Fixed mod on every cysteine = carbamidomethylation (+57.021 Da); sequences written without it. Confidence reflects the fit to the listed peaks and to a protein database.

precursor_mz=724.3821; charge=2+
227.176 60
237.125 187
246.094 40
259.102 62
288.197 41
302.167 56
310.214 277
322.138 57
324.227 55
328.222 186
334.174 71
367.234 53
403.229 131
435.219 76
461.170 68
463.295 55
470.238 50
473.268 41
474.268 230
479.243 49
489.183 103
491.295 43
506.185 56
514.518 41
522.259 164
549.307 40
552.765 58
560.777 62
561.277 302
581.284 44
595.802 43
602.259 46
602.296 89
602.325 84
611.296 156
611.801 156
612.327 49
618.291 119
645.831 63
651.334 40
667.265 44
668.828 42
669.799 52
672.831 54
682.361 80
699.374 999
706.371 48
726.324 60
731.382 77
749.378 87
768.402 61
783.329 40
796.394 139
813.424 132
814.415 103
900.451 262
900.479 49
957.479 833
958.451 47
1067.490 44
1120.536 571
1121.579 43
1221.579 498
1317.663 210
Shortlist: {"IITYGSNPQAEVR": "99%"}
Theoretical neutral mass: 1446.7467 Da
Precursor error: +2.0 ppm
Intensity explained: 69%
Protein's organism: Brucella abortus
Observed mass: 1446.750 Da
Residues whose order the peaks leave open: E11-R13
Peak labels:
227.176 60 b2
237.125 187 none
246.094 40 none
259.102 62 internal GSN
288.197 41 none
302.167 56 none
310.214 277 b3-H2O
322.138 57 internal TYG
324.227 55 none
328.222 186 b3
334.174 71 none
367.234 53 none
403.229 131 y3
435.219 76 none
461.170 68 none
463.295 55 none
470.238 50 y9-H2O^2+
473.268 41 b4-H2O
474.268 230 y4
479.243 49 y9^2+
489.183 103 none
491.295 43 b4
506.185 56 none
514.518 41 none
522.259 164 none
549.307 40 none
552.765 58 none
560.777 62 y10^2+
561.277 302 none
581.284 44 none
595.802 43 none
602.259 46 none
602.296 89 y11-H2O^2+
602.325 84 y5
611.296 156 y11^2+
611.801 156 y11^2+ iso1
612.327 49 none
618.291 119 none
645.831 63 none
651.334 40 none
667.265 44 none
668.828 42 none
669.799 52 none
672.831 54 none
682.361 80 y6-NH3
699.374 999 y6
706.371 48 none
726.324 60 none
731.382 77 b7-H2O
749.378 87 b7
768.402 61 none
783.329 40 none
796.394 139 y7-NH3
813.424 132 y7
814.415 103 none
900.451 262 y8
900.479 49 none
957.479 833 y9
958.451 47 none
1067.490 44 none
1120.536 571 y10
1121.579 43 none
1221.579 498 y11
1317.663 210 y12-NH3

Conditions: Origin (species): Brucella abortus. Recorded for this sample: material: cell lysate; extract: Strep-tag affinity pull-down of MpcA (MagStrep XT beads). Proteins were subjected to digestion with trypsin. Measured on timsTOF Pro.